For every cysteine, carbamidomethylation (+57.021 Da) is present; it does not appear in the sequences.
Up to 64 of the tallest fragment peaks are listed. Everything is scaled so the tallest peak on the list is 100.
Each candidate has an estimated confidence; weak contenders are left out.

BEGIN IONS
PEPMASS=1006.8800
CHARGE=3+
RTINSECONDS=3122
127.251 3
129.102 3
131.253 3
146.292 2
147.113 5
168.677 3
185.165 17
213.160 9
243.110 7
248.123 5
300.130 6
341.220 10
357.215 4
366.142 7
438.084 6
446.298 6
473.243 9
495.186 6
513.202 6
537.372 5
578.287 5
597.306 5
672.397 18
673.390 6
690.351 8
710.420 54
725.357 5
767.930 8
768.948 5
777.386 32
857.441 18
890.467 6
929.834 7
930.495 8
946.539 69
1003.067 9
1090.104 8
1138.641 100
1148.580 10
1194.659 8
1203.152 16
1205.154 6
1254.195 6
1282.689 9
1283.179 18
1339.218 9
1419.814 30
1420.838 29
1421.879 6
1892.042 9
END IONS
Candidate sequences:
1. LVQNGTEPSSLPFLDPNARPLVPEVSIK as its M+1 isotope - 60%
2. LVQN[Deamidated]GTEPSSLPFLDPNARPLVPEVSIK - 30%
Protein match: Multifunctional protein CAD (CAD, P27708)
Organism: Homo sapiens
Explained peaks (first sequence):
147.11	y1
446.30	y4
672.40	y6
1419.81	y13
710.42	y13^2
767.93	y14^2
1892.04	y17
946.54	y17^2
1003.07	y18^2
1090.10	y20^2
1138.64	y21^2
1203.15	y22^2
1339.22	y25^2
213.16	b2
341.22	b3
129.10	y1-18
1194.66	y22-17^2
725.36	b7-17
185.17	a2
243.11	int QN
300.13	int QNG
473.24	int PFLD

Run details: Source organism: Homo sapiens. The digesting enzyme was trypsin. Fragmented by HCD.